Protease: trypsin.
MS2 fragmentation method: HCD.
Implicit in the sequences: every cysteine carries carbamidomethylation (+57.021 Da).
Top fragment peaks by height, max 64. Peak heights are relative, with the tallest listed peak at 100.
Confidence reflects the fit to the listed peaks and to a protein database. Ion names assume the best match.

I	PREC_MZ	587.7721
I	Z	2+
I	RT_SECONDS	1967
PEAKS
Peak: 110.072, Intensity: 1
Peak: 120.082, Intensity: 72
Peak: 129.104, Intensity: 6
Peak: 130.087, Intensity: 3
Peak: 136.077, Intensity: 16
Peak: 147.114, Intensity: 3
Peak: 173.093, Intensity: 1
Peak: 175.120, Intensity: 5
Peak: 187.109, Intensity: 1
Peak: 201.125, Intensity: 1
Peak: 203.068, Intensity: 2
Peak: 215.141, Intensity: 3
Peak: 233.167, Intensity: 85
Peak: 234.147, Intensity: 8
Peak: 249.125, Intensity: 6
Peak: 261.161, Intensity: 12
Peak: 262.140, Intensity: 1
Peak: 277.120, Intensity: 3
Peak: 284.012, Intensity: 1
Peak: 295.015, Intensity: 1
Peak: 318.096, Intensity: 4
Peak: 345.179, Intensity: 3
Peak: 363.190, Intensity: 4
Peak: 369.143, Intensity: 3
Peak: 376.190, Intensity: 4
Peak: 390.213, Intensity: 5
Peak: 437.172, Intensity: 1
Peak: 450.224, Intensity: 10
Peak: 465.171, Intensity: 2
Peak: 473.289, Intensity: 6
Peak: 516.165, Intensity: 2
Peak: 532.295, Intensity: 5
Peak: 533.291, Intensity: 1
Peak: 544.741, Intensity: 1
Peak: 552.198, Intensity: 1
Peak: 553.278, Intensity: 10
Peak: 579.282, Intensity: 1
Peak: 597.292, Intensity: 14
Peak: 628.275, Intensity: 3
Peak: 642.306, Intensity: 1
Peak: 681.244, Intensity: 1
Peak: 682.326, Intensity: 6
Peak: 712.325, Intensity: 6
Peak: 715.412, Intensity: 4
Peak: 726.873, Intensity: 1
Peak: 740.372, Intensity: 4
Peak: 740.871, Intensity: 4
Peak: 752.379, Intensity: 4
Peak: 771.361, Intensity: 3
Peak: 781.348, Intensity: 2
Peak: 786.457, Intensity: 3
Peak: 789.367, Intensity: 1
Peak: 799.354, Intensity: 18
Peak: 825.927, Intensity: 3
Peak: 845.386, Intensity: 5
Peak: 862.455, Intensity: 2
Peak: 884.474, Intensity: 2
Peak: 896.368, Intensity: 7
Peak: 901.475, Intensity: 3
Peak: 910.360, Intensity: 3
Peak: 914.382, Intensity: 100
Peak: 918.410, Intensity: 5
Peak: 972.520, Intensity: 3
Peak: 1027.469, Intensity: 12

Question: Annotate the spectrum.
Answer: {"120.082": "immonium F", "129.104": "y1-H2O", "130.087": "y1-NH3", "147.114": "y1", "203.068": "internal DS", "233.167": "a2", "234.147": "y2", "261.161": "b2", "318.096": "internal DSD", "345.179": "y3-H2O", "363.190": "y3", "376.190": "b3", "437.172": "internal SDFS", "450.224": "y4", "579.282": "y5-H2O", "597.292": "y5", "712.325": "y6", "781.348": "y7-H2O", "799.354": "y7", "896.368": "y8-H2O", "914.382": "y8", "1027.469": "y9"}

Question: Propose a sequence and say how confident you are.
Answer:
#1 FIDSDFSESK [0.99]

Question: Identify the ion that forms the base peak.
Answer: m/z 914.382 is due to y8, that is, the last 8 residues (DSDFSESK), charge 1+.